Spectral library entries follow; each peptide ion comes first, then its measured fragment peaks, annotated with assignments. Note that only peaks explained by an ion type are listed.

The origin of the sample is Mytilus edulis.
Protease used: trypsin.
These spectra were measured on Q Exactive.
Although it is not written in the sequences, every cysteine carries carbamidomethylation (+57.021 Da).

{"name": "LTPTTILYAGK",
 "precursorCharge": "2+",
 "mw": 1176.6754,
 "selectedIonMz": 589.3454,
 "mz": [86.097, 765.449, 187.144, 866.497, 171.112, 551.318, 438.233, 963.551, 482.279, 136.075, 275.171, 215.138, 129.102, 199.107, 84.081, 282.144, 147.112, 664.404, 204.133, 300.155, 413.240, 130.086, 181.096, 526.325, 249.158, 395.228, 129.065, 277.154, 328.221, 197.128, 473.275, 385.243, 186.124, 689.381],
 "I": [100, 63, 56, 49, 42, 41, 35, 34, 33, 31, 31, 30, 28, 26, 25, 22, 21, 21, 19, 16, 15, 15, 14, 13, 10, 10, 8, 8, 8, 7, 7, 7, 6, 4],
 "annotation": ["immonium L/I", "y7", "a2", "y8", "internal TP-CO", "y5", "y4", "y9", "y9^2", "immonium Y", "y3", "b2", "y1-H2O", "internal TP", "immonium K-NH3", "internal TPT-H2O", "y1", "y6", "y2", "internal TPT", "b4", "y1-NH3", "internal TP-H2O", "internal PTTIL", "internal LY-CO", "b4-H2O", "internal AG", "internal LY", "internal TIL", "b2-H2O", "y9-H2O^2", "a4", "y2-H2O", "internal PTTILY"]}
Probability correct: 99%

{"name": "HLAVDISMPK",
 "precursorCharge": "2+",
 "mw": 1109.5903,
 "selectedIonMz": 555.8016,
 "mz": [110.071, 86.097, 244.165, 223.154, 251.149, 129.102, 84.081, 147.112, 860.451, 536.282, 226.154, 718.388, 304.175, 104.053, 736.401, 130.086, 173.128, 973.532, 649.360, 322.186, 286.138, 375.204, 201.122, 575.317, 421.256, 462.238, 399.224, 101.107],
 "I": [100, 75, 72, 63, 48, 48, 36, 27, 24, 21, 18, 16, 16, 14, 13, 13, 11, 10, 8, 8, 8, 8, 7, 7, 7, 6, 5, 3],
 "annotation": ["immonium H", "immonium L/I", "y2", "a2", "b2", "y1-H2O", "immonium K-NH3", "y1", "y8", "b5", "y2-H2O", "b7-H2O", "b3-H2O", "immonium M", "b7", "y1-NH3", "internal IS-CO", "y9", "b6", "b3", "internal AVD", "y3", "internal IS", "y5", "b4", "y4", "internal LAVD", "immonium K"]}
Probability correct: 99%